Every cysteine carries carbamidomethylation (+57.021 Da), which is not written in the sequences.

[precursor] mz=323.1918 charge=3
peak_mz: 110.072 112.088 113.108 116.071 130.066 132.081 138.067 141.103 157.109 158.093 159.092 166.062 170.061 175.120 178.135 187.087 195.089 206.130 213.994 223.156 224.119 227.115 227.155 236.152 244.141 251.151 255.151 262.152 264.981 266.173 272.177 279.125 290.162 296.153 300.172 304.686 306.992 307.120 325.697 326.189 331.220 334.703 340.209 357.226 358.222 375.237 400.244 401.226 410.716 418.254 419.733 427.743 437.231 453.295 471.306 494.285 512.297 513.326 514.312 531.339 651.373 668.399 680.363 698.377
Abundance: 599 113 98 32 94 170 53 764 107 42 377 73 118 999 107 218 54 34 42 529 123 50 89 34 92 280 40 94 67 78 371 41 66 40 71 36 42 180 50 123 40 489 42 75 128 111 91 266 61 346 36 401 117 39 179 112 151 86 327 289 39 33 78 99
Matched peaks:
Imm-H 110.072
Imm-R-NH3 112.088
y1-H2O 157.109
y1-NH3 158.093
Imm-W 159.092
y1 175.120
HI-CO internal 223.156
SR internal 244.141
HI internal 251.151
y4^2 266.173
a2 272.177
b2 300.172
y5-H2O^2 325.697
y5-NH3^2 326.189
y2 331.220
y5^2 334.703
ISR internal 357.226
y3-H2O 400.244
y3-NH3 401.226
y3 418.254
y6^2 427.743
b3 437.231
HISR internal 494.285
y4-H2O 513.326
y4-NH3 514.312
y4 531.339
y5-NH3 651.373
y5 668.399
Leading candidate: LWHISRR [very strong]
Modified residues: none | Formula: C44H70N16O9 | Error: +2.5 ppm | Bonds covered: 6 of 6 | From protein: WD repeat-containing protein 44 (WDR44, Q5JSH3) | Order taken from the database: none

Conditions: Species sampled: Homo sapiens. Proteolysis: trypsin. Fragmentation method: HCD.